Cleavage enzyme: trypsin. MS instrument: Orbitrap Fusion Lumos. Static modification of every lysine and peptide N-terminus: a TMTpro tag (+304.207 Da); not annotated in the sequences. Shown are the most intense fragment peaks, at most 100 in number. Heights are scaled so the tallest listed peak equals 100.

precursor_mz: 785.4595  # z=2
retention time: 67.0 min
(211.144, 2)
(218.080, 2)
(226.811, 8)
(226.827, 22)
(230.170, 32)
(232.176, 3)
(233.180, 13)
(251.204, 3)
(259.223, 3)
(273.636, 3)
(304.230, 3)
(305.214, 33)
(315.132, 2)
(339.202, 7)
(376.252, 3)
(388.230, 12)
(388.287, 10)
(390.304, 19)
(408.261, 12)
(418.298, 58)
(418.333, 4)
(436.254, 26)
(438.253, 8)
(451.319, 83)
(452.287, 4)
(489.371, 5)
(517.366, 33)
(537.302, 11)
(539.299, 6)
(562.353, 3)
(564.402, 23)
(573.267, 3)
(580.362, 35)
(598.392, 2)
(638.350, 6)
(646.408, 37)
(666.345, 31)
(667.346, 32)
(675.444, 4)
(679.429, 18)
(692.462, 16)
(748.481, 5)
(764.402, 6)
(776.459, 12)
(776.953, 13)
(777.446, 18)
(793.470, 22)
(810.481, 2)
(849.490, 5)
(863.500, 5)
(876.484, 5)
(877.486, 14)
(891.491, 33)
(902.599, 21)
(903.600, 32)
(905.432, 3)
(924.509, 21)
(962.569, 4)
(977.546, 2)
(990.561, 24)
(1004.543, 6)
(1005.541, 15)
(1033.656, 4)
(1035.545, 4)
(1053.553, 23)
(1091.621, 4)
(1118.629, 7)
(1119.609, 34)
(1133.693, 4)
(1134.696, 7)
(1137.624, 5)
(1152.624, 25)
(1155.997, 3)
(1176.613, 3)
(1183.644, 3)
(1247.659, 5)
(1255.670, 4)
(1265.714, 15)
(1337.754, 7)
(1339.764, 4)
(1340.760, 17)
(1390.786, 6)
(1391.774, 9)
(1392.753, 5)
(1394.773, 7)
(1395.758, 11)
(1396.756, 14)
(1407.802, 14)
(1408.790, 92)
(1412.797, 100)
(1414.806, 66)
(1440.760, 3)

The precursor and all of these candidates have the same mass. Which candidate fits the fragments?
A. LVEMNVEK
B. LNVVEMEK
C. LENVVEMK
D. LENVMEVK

A.

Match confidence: 0.99
Fragment annotation:
451.32 y1
580.36 y2
679.43 y3
793.47 y4
924.51 y5
1053.55 y6
1152.62 y7
418.30 b1
517.37 b2
646.41 b3
777.45 b4
891.49 b5
990.56 b6
1119.61 b7
562.35 y2-H2O
1035.55 y6-H2O
390.30 a1
489.37 a2
863.50 a5
962.57 a6
776.46 precursor-H2O++
776.95 precursor-NH3++
305.21 cleaved tag
Looks chimeric with: MTEPIQIK [z=2] - b2 537.30, y2 564.40, b3 666.35, y3 692.46, b5 876.48, y5 902.60, b6 1004.54